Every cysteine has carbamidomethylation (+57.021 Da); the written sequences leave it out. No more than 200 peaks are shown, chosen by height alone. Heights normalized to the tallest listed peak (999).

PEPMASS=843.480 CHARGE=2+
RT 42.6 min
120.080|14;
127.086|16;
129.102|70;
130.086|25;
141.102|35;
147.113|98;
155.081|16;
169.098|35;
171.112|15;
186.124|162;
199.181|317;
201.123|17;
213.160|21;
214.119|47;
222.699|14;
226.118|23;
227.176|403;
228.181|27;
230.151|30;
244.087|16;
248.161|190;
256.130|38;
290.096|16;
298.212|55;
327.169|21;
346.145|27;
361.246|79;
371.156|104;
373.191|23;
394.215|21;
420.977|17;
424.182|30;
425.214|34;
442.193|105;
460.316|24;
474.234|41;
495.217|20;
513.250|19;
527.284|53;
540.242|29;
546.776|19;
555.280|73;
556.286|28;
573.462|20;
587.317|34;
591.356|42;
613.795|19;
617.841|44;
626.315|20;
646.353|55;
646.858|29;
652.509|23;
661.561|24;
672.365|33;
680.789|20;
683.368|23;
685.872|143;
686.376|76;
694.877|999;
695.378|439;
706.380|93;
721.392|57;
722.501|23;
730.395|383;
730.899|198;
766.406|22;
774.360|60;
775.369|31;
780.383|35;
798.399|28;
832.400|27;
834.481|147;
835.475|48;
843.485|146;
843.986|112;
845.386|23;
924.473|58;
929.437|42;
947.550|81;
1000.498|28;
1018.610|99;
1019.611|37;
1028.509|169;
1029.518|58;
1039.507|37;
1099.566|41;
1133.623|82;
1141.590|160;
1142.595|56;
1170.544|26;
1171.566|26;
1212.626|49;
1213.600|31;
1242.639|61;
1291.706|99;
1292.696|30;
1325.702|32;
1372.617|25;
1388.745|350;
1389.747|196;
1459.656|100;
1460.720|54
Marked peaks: 147.113 = y1 +K, 248.161 = y2 +T, 361.246 = y3 +I, 460.316 = y4 +V, 591.356 = y5 +M, 706.380 = y6 +D, 834.481 = y7 +K, 947.550 = y8 +I, 1018.610 = y9 +A, 1133.623 = y10 +D, 617.841 = y11++ +T, 1291.706 = y12 +G, 646.353 = y12++, 1388.745 = y13 +P, 694.877 = y13++, 730.395 = y14++ +A, 227.176 = b2 +LL, 298.212 = b3 +A, 1325.702 = b13, 129.102 = y1-H2O, 130.086 = y1-NH3, 230.151 = y2-H2O, 685.872 = y13-H2O++, 721.392 = b8-H2O, 199.181 = a2, 843.485 = precursor++, 127.086 = internal-PG-CO, 141.102 = internal-AP-CO, 155.081 = internal-PG, 169.098 = internal-AP, 213.160 = internal-VI, 226.118 = internal-APG, 256.130 = internal-PGT, 327.169 = internal-APGT, 346.145 = internal-DMV, 371.156 = internal-PGTD, 442.193 = internal-PGTDA, 555.280 = internal-PGTDAI, 228.181 = b2 isotope, 556.286 = internal-PGTDAI isotope, 646.858 = y12++ isotope, 686.376 = y13-H2O++ isotope, 695.378 = y13++ isotope, 730.899 = y14++ isotope, 843.986 = precursor++ isotope, 1019.611 = y9 isotope, 1389.747 = y13 isotope
Candidate peptides:
1. LLAPGTDAIKDMVITK, 0.99
Modifications: none
Calculated monoisotopic mass: 1684.9433 Da
Bonds covered: 14 of 15
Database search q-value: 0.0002
Organism: Anaerostipes caccae
Measured neutral mass: 1684.945 Da
Order taken from the database: none
Another precursor seems to contribute: LISSDMDGTLLDSYR, 2+, precursor 843.40. Ions: 425.214 = y3, 540.242 = y4, 766.406 = y6, 924.473 = y8, 1039.507 = y9, 1170.544 = y10

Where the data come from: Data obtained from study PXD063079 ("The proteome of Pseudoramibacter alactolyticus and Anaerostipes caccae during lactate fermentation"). Species listed for the study: Anaerostipes caccae and Pseudoramibacter alactolyticus. Conditions of this sample: material: cells; time: mid-exponential phase. Digestion: trypsin. Tandem mass spectra were obtained on Q Exactive by means of HCD fragmentation.